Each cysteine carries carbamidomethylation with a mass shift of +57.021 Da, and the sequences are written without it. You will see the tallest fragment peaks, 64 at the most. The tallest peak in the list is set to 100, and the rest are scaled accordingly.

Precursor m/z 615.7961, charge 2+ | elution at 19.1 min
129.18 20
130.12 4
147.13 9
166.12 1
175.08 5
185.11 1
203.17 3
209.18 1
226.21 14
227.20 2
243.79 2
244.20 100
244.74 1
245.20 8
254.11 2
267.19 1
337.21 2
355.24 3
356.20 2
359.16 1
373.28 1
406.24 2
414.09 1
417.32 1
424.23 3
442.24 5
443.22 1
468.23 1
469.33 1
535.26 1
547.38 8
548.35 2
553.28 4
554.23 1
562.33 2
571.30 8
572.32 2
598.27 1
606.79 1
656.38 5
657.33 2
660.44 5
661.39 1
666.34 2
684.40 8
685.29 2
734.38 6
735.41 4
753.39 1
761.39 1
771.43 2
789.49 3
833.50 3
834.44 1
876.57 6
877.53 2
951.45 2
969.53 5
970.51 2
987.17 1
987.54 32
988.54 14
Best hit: [Gln->pyro-Glu]-QDKSEISTDPK
Est. probability: 99%
Modified residues: cyclisation to pyroglutamate on the N-terminus
Explained intensity: 78%
Backbone bonds with an ion: 6 of 10
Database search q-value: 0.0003
Identified fragments: 129.18 y1-H2O, 147.13 y1, 226.21 y2-H2O, 244.20 y2, 337.21 b3-H2O, 355.24 b3, 424.23 b4-H2O, 442.24 b4, 443.22 b4+i, 547.38 y5, 548.35 y5+i, 553.28 b5-H2O, 571.30 b5, 572.32 b5+i, 656.38 a6, 660.44 y6, 661.39 y6+i, 666.34 b6-H2O, 684.40 b6, 685.29 b6+i, 789.49 y7, 876.57 y8, 877.53 y8+i, 969.53 b9-H2O, 987.54 b9, 988.54 b9+i

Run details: The sample is from Mus musculus. The sample: strain: embryonic stem cells; material: nuclear extract; genotype: FLAG-BMAL1 expressing; treatment: anti-FLAG immunoprecipitation; extract: anti-FLAG pull-down, on-bead tryptic digest. enzyme=trypsin. Instrument: LTQ Orbitrap, HCD. Fragments were measured at unit resolution, so match them within 0.5 m/z.